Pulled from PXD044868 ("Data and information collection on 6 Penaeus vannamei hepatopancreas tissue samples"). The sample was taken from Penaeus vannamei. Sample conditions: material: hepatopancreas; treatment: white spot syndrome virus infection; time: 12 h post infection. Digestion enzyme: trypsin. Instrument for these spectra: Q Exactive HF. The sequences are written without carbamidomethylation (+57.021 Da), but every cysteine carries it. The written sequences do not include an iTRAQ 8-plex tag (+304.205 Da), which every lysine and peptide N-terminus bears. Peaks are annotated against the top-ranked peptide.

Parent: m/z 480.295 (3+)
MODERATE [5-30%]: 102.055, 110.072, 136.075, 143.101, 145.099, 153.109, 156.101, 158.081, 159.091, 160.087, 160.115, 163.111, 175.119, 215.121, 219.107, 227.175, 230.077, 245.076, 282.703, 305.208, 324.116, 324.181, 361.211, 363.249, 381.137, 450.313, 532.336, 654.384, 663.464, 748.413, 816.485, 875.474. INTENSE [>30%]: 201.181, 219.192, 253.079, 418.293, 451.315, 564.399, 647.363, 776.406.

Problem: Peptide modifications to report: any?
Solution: The answer is no.

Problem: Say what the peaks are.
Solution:
  451.32 y1
  564.40 y2
  282.70 y2^2
  663.46 y3
  418.29 b1
  532.34 b2
  647.36 b3
  776.41 b4
  875.47 b5
  748.41 a4
  230.08 internal ND
  245.08 internal DE
  102.06 E immonium
  305.21 cleaved tag

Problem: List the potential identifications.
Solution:
1. INDEVLK: 0.98

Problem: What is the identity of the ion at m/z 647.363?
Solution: Ion: b3. m/z: 647.363. Corresponds to the first 3 residues (IND), charge 1+.

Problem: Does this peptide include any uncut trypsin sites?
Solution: Missed sites: 0.